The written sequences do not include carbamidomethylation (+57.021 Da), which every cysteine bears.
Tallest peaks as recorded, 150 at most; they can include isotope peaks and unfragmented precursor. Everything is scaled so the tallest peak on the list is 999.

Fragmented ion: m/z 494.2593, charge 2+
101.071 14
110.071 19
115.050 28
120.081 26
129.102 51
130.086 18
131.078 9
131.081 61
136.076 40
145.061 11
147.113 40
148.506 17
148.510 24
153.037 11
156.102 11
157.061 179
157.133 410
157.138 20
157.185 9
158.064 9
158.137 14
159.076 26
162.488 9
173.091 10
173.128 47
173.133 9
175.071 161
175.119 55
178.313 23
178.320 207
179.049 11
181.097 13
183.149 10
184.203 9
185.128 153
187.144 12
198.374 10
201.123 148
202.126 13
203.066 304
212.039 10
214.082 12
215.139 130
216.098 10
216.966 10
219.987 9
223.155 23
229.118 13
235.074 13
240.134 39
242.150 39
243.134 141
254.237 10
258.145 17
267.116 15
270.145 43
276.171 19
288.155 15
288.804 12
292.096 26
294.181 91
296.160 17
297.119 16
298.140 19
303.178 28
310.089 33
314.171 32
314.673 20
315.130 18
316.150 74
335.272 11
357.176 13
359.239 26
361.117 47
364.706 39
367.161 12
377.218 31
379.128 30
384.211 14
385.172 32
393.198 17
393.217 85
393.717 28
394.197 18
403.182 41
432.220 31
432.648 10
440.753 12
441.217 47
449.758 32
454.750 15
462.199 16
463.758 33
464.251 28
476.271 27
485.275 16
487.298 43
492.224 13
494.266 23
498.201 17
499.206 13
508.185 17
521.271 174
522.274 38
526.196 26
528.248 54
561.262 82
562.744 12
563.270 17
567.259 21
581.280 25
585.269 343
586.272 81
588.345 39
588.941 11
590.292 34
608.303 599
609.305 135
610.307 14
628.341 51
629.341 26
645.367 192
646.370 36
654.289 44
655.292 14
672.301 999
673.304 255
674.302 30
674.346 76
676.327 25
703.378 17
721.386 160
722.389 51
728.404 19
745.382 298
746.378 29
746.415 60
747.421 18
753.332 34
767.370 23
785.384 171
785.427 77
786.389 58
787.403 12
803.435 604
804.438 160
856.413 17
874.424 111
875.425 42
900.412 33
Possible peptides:
#1 IEALEEQR 90%
Precursor error: +0.8 ppm
Peak assignments:
mz,ion
101.07,imm Q
175.12,y1
215.14,a2
243.13,b2
296.16,b3-H2O
303.18,y2
314.17,b3
432.22,y3
561.26,y4
674.35,y5
745.38,y6
856.41,y7-H2O
874.42,y7
875.43,y7 isotope
Looks chimeric with: SDISGSM[+15.9949]FK, charge 2, m/z 494.23; its peaks: y1 147.11, b2 203.07, y2 294.18, b3 316.15, b4 403.18, y3 441.22, y4 528.25, y5 585.27, y6 672.30, y7 785.38, y8 900.41

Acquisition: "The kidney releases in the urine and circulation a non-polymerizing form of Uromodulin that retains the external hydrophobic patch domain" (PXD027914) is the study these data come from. The study asks whether a non-polymerizing form of uromodulin that keeps the external hydrophobic patch (THP+EHP) exists in urine and serum. Uromodulin was immunoprecipitated from human urine (after removing polymerizing THP) or from serum and digested with trypsin or chymotrypsin to map its C terminus by LC-MS/MS with different fragmentation modes. Recorded for this sample: organism: Homo sapiens; method: Orbitrap Fusion Lumos, trypsin digest, EThcD. Cleaved with trypsin. Fragmentation | HCD.